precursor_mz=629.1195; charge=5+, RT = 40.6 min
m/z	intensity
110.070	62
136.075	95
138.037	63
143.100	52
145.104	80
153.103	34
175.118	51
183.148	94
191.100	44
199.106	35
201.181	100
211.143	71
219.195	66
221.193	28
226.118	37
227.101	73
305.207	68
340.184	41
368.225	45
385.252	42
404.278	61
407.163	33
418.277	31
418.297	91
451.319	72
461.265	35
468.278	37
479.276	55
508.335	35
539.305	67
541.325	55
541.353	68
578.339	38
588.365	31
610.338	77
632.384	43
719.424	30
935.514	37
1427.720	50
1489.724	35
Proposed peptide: [+304.2054]-SSVEPMGEESDHVQITALSDALGVPIR
Reliability: 0.60
Also possible: something else - 0.40
Measured neutral mass: 3140.561 Da
Ions assigned:
110.070	62	imm(H)
136.075	95	unknown
138.037	63	unknown
143.100	52	unknown
145.104	80	unknown
153.103	34	unknown
175.118	51	y1
183.148	94	unknown
191.100	44	unknown
199.106	35	unknown
201.181	100	unknown
211.143	71	unknown
219.195	66	unknown
221.193	28	unknown
226.118	37	unknown
227.101	73	unknown
305.207	68	unknown
340.184	41	unknown
368.225	45	y3-NH3
385.252	42	y3
404.278	61	unknown
407.163	33	unknown
418.277	31	unknown
418.297	91	unknown
451.319	72	unknown
461.265	35	b2-H2O
468.278	37	unknown
479.276	55	b2
508.335	35	unknown
539.305	67	unknown
541.325	55	unknown
541.353	68	y5
578.339	38	b3
588.365	31	unknown
610.338	77	unknown
632.384	43	unknown
719.424	30	unknown
935.514	37	unknown
1427.720	50	b25++
1489.724	35	unknown

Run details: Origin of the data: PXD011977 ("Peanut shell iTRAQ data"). Biological source: Arachis hypogaea. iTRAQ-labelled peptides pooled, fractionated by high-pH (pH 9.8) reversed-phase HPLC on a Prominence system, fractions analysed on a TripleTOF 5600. Digestion: trypsin. For these measurements the instrument was TripleTOF 5600.